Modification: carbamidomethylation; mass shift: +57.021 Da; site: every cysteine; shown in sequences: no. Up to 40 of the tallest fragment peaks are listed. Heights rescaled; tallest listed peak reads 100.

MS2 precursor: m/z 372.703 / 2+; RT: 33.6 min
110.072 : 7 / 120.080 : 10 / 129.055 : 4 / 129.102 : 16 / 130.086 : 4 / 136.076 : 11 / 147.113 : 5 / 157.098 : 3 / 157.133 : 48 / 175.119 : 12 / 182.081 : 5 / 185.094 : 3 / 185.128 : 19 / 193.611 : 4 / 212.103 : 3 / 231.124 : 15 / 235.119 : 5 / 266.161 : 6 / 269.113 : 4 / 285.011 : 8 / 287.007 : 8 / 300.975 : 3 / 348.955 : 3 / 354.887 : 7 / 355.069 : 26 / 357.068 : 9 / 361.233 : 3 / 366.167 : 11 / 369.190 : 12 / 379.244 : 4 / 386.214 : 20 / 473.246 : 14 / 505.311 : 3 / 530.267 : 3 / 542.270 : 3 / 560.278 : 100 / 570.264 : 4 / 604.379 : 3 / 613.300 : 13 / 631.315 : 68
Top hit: LASSPNR
Posterior probability: 99%
Formula: C30H53N11O11
Intensity explained: 62%
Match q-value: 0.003
Species: Saccharomyces cerevisiae
Specificity: one end was not made by the enzyme
Stretches of unproven order: P5-N6
Explained peaks:
ion	m/z
y1	175.119
y3	386.214
y4	473.246
y5	560.278
y6	631.315
b2	185.128
y3-NH3	369.190
y5-H2O	542.270
y6-H2O	613.300
a2	157.133
int(PN)	212.103

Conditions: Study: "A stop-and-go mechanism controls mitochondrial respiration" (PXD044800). Sample: Saccharomyces cerevisiae. Sample details: material: mitochondria. Proteolysis was carried out with trypsin. MS/MS acquired on Orbitrap Exploris 480.